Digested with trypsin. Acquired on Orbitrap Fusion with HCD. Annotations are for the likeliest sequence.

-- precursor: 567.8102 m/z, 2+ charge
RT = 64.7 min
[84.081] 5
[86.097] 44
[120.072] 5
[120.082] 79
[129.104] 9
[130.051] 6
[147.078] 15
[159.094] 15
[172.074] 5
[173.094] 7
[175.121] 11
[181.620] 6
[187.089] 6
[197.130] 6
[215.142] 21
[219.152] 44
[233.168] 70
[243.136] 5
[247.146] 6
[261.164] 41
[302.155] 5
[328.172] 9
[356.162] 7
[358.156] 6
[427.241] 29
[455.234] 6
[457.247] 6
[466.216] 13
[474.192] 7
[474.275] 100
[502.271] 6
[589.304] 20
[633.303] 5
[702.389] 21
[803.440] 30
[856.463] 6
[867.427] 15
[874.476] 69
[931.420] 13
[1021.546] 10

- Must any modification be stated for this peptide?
  No, none to report.

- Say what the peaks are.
  175.121  y1 +R
474.275  y4 +PTT
589.304  y5 +D
702.389  y6 +L
803.440  y7 +T
874.476  y8 +A
1021.546  y9 +F
261.164  b2 +LF
457.247  y4-NH3
856.463  y8-H2O
502.271  y9-H2O 2+
233.168  a2
173.094  int AT
197.130  int TL-H2O
215.142  int TL
86.097  immonium L/I
120.082  immonium F

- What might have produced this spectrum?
  LFATLDPTTR (firm, 99%)